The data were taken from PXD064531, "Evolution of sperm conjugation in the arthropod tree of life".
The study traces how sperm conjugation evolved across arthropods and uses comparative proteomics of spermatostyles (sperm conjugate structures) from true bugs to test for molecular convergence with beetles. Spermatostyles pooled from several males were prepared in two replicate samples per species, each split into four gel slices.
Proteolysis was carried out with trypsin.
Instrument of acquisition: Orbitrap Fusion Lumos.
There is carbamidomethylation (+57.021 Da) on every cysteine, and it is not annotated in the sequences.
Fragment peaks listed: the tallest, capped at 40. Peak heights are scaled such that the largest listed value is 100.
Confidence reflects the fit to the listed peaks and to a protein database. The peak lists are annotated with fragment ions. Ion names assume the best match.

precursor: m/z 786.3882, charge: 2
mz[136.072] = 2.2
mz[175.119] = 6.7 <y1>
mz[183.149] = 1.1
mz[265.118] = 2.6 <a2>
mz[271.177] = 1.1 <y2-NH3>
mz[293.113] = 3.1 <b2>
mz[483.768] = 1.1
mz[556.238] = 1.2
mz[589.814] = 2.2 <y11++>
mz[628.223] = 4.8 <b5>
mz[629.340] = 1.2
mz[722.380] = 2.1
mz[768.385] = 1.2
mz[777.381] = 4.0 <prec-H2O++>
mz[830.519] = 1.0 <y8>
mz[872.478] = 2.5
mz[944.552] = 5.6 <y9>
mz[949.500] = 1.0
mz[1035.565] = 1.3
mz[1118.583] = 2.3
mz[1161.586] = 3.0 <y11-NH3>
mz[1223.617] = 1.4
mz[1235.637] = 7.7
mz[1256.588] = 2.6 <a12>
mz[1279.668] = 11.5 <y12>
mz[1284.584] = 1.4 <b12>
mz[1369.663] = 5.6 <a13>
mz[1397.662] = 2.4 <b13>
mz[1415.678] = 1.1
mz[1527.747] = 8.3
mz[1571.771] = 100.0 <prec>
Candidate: YETPDNLGVSSVLR with a sodium ion in place of a proton (+21.982 Da) (unlocalised)
Match confidence: weak